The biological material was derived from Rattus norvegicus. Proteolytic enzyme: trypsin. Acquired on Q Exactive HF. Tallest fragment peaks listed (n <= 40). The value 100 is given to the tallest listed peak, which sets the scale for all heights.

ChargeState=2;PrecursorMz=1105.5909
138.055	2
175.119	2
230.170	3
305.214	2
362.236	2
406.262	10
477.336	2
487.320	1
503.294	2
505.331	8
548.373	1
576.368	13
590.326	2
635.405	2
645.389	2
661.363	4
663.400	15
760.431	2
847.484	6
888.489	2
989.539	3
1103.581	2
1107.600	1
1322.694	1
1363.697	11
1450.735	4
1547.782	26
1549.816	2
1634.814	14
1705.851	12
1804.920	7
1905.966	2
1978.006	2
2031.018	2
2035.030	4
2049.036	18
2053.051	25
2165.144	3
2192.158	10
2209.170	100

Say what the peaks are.
* 175.119 = y1
* 305.214 = cleaved tag
* 406.262 = b1
* 477.336 = a2
* 487.320 = b2-H2O
* 503.294 = y5
* 505.331 = b2
* 548.373 = a3
* 576.368 = b3
* 590.326 = y6
* 635.405 = a4
* 645.389 = b4-H2O
* 661.363 = y7
* 663.400 = b4
* 760.431 = y8
* 847.484 = b6
* 888.489 = y9
* 989.539 = y10
* 1103.581 = y11
* 1107.600 = b8
* 1322.694 = b10
* 1363.697 = y13
* 1547.782 = y15
* 1549.816 = b12
* 1634.814 = y16
* 1705.851 = y17
* 1804.920 = y18

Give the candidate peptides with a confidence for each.
#1 (+304.21)-TVASPSPYNTQVASGTLGR	99%

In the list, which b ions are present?
b1, b2, b3, b4, b6, b8, b10 and b12.

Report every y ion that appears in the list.
y1, y5, y6, y7, y8, y9, y10, y11, y13, y15, y16, y17 and y18.